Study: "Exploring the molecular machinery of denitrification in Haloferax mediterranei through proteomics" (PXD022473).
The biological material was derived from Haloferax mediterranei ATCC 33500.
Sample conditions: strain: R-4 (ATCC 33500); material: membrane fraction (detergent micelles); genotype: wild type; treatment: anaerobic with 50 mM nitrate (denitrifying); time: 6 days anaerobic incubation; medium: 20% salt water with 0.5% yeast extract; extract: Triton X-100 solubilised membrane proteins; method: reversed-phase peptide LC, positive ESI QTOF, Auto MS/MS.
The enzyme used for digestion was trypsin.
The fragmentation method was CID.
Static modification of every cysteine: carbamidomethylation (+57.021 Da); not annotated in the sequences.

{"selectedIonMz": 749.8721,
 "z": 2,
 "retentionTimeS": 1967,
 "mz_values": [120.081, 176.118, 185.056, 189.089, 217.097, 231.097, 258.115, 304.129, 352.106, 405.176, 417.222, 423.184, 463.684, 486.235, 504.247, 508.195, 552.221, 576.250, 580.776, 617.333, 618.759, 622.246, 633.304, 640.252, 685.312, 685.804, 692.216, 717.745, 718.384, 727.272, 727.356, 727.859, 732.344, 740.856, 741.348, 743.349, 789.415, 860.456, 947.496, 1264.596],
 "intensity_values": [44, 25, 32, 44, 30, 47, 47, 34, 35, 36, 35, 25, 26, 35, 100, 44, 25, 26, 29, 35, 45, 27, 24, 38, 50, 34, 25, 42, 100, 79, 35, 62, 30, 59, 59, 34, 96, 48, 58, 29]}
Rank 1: FSSTESAATLSNQR (90%)
Formula: C61H99N19O25
Mass error: +15.8 ppm
Matched intensity: 54%
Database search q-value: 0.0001
Order not shown by the fragments: F1-S2, S3-T4, N12-R14
Fragment annotation: y4 (504.247); y6 (718.384); y7 (789.415); p-H2O^2 (740.856); p-NH3^2 (741.348); y9 (947.496); y8 (860.456); internal-TE (231.097); F immonium (120.081); b4-H2O (405.176); y3 (417.222); y4-H2O (486.235); y5 (617.333); b3-H2O (304.129); b2-H2O (217.097); y11-NH3^2 (580.776); y12 (1264.596); b5 (552.221); b4 (423.184)